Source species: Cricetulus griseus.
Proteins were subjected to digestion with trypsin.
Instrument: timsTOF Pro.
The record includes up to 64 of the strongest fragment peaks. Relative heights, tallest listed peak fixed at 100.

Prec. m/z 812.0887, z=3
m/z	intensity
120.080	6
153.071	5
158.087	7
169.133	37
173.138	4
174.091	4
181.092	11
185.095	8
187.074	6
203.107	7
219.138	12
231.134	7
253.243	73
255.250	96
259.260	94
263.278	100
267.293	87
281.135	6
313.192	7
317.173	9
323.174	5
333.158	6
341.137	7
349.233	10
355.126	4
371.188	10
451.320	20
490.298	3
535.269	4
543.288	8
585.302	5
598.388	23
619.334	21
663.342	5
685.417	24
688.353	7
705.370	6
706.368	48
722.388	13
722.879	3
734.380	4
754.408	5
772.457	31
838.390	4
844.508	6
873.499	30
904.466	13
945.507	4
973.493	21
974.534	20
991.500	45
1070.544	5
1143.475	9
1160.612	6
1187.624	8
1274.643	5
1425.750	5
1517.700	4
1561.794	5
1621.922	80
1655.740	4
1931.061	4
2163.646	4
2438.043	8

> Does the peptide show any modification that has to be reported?
Yes, specifically a TMTpro tag on the N-terminus and a TMTpro tag on K18.

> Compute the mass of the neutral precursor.
A neutral mass of 2433.244 Da follows from (m/z − 1.00728) × 3.

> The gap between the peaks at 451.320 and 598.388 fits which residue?
Difference 147.068, in line with phenylalanine (F) (residue mass 147.068).

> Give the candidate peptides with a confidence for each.
(tmtpro)-NAESPTSPVSGETTSSFK(tmtpro) [0.99]

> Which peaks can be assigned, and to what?
120.080  imm F
451.320  y1
490.298  b2
543.288  y7-H2O++
598.388  y2
619.334  b3
685.417  y3
688.353  b4-H2O
706.368  b4
722.388  y11++
772.457  y4
873.499  y5
904.466  b6
973.493  b7-H2O
974.534  y6
991.500  b7
1070.544  b8-H2O
1160.612  y8
1187.624  b9
1274.643  b10
1425.750  y11-H2O
1561.794  b13

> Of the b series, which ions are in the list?
b2, b3, b4, b6, b7, b9, b10 and b13.